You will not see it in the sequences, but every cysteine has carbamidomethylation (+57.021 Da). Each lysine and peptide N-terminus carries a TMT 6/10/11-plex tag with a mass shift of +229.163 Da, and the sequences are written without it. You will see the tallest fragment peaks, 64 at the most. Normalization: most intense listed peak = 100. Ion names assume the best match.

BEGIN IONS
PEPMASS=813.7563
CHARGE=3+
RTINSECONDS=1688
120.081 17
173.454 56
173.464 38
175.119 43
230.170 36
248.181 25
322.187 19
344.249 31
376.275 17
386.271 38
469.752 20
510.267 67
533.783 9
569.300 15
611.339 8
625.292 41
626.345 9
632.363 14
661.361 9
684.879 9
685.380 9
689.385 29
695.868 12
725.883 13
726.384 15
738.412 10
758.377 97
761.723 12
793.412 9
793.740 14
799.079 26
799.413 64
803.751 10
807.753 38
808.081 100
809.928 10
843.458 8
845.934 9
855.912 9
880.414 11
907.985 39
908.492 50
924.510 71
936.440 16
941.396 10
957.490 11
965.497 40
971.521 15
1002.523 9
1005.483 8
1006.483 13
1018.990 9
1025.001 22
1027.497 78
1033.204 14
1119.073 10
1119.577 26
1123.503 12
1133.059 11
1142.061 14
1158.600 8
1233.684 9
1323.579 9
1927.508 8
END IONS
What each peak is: 175.119 -> y1 +R; 322.187 -> y2 +F; 510.267 -> y4 +TS; 625.292 -> y5 +D; 758.377 -> y13²⁺; 1027.497 -> y18²⁺; 386.271 -> b1 +R; 924.510 -> b6; 611.339 -> b9²⁺ +SPI; 684.879 -> b10²⁺ +F; 907.985 -> b14²⁺; 965.497 -> b15²⁺ +D; 941.396 -> y8-NH3; 1018.990 -> y18-NH3²⁺; 807.753 -> parent-H2O³⁺; 808.081 -> parent-NH3³⁺; 120.081 -> imm(F); 230.170 -> intact tag; 685.380 -> b10²⁺ 13C; 908.492 -> b14²⁺ 13C
Interpretation: RPTPQDSPIFLPVDDTSFR, carrying a sodium ion in place of a proton (+21.982 Da) at an undetermined site (confidence 0.40)

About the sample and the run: Organism(s): Homo sapiens. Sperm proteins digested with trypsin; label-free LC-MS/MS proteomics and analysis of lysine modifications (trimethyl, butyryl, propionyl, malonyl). The sample: material: sperm from semen; clinical group: normal. Digested with trypsin. Fragmentation by HCD; spectra measured on Orbitrap Fusion.